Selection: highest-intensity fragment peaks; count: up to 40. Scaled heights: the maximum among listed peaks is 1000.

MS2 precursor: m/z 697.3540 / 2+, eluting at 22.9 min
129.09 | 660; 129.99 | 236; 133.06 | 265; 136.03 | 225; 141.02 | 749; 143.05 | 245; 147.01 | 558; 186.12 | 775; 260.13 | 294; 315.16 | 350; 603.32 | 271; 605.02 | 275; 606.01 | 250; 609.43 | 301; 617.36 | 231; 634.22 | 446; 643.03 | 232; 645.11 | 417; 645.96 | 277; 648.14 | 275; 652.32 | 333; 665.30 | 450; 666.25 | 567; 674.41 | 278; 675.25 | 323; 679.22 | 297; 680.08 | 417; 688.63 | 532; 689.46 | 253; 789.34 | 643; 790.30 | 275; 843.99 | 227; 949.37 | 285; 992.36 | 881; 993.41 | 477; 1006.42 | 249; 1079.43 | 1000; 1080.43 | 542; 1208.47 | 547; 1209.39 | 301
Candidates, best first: {"[+57.0215]-KESPENTYQIK": "75%", "K[+57.0215]ESPENTYQIK": "15%"}
The site of the modification is ambiguous.
Protein match: Protein kinase domain-containing protein (A0A913YEG5) | Location: 18-28 | Species: Exaiptasia diaphana | Observed mass: 1392.693 Da
Peak identities under the best match: 129.09 is y1-18, 136.03 is imm Y, 147.01 is y1, 186.12 is b1, 260.13 is y2, 315.16 is b2, 605.02 is y10^2, 652.32 is y5, 688.63 is precursor-18^2, 992.36 is y8, 993.41 is y8 iso1, 1006.42 is b8, 1079.43 is y9, 1080.43 is y9 iso1, 1208.47 is y10, 1209.39 is y10 iso1

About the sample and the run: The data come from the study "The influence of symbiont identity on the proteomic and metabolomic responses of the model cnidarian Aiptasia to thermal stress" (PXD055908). Origin (species): Exaiptasia diaphana. Sample conditions: material: host tissue fraction (symbionts removed). Digestion: trypsin. Which instrument and fragmentation? Orbitrap Fusion Lumos and HCD. MS2 resolution: low (0.5 m/z tolerance).